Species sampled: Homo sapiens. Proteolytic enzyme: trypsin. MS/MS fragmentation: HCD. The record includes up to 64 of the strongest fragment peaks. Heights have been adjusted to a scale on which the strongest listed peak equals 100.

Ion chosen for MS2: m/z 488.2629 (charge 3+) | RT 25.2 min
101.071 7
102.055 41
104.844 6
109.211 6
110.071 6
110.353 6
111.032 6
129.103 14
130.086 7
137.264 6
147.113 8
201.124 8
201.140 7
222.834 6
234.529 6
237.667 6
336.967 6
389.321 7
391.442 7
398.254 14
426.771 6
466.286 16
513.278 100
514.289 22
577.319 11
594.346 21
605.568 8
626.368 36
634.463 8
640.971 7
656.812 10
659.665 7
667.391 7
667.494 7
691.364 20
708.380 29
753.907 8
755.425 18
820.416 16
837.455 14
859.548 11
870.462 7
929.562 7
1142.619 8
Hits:
1. RLQDLENQYRK: 0.99
PTMs: none | Molecular formula: C62H103N21O20 | Calculated mass: 1461.7688 Da | Matched intensity: 58% | Taxon: Homo sapiens | Stretches of unproven order: R1-Q3, Y9-R10
Ion assignments:
101.07	imm(Q)
102.06	imm(E)
129.10	y1-H2O
130.09	y1-NH3
147.11	y1
398.25	b3
466.29	y3
513.28	b4
577.32	y4-NH3
594.35	y4
626.37	b5
691.36	y5-NH3
708.38	y5
820.42	y6-NH3